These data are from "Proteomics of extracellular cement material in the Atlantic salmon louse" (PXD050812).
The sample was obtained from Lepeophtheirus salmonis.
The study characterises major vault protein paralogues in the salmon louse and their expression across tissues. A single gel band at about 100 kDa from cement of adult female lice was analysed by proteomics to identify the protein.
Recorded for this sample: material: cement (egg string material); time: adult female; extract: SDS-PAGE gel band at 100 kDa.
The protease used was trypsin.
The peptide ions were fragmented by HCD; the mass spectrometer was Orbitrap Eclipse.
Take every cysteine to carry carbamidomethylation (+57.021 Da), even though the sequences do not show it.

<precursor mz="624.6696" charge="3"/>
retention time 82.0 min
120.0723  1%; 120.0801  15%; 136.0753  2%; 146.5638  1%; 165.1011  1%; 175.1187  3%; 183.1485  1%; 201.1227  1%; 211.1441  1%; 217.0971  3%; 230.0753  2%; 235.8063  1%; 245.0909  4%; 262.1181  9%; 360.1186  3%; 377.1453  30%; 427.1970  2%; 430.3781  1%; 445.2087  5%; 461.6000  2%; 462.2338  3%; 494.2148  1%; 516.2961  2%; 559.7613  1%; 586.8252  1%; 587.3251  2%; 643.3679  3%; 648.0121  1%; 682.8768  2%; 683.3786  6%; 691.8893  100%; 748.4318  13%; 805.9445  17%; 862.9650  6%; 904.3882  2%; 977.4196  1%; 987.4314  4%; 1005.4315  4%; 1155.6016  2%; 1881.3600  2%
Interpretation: FNDIPLSLNWRPMLR
Chance of being right: 99%
Other candidates: -
PTMs: none
Bonds covered: 8 of 14
Precursor neutral mass: 1870.987 Da
Fragment ions:
120.0801: immonium F
175.1187: y1
183.1485: internal IP-CO
201.1227: internal LS
211.1441: internal IP
230.0753: internal ND
245.0909: b2-NH3
262.1181: b2
360.1186: b3-NH3
377.1453: b3
516.2961: y4
586.8252: y9 2+
643.3679: y10 2+
683.3786: y11-NH3 2+
691.8893: y11 2+
748.4318: y12 2+
805.9445: y13 2+
862.9650: y14 2+
1155.6016: y9-NH3